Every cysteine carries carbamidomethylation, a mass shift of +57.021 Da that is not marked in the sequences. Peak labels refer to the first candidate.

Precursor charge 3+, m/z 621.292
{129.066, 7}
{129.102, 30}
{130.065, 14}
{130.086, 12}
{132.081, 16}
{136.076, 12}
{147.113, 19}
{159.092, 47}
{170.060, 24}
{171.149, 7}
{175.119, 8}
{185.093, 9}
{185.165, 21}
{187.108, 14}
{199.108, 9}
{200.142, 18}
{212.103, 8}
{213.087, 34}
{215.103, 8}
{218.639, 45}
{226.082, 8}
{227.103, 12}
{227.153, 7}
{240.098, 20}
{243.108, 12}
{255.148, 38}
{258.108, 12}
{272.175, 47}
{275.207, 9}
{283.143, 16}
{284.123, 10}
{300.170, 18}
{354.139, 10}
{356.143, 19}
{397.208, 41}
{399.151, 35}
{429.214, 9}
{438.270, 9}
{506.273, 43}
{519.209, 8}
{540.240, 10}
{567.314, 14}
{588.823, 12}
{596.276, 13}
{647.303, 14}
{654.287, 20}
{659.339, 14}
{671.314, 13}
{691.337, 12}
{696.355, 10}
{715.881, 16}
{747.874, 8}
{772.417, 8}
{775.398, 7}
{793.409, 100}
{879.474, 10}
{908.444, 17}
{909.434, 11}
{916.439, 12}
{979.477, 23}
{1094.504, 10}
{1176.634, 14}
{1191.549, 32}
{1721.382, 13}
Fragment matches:
147.113  y1
275.207  y2
438.270  y3
567.314  y4
696.355  y5
793.409  y6
397.208  y6++
908.444  y7
979.477  y8
1094.504  y9
1191.549  y10
596.276  y10++
300.170  b2
429.214  b3
671.314  b5
129.102  y1-H2O
130.086  y1-NH3
775.398  y6-H2O
540.240  b4-NH3
654.287  b5-NH3
272.175  a2
185.093  int PD-CO
199.108  int PE-CO
212.103  int NP
213.087  int PD
227.103  int PE
240.098  int EQ-H2O
243.108  int QN
258.108  int EQ
284.123  int PDA
356.143  int PEE
399.151  int PDAD
519.209  int PEEY
647.303  int PEEYK
136.076  imm. Y
159.092  imm. W
Interpretation: WLEQNPDADPEEYKK 0.99
Mods: none
Elemental formula: C83H120N20O29
Share of listed intensity explained: 62%
Backbone bonds with an ion: 12 of 14
Protein: Endoplasmic reticulum chaperone BiP (Hsc70-3, P29844)
Location: 604-618
Protein's organism: Drosophila melanogaster
Neutral mass: 1860.854 Da
Order taken from the database: W1-L2, Q4-N5

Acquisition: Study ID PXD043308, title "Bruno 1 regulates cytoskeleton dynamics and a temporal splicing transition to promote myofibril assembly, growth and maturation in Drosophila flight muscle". Sample from Drosophila melanogaster. Conditions of this sample: material: flight muscle. Protease used: trypsin. Acquisition: HCD on Q Exactive HF.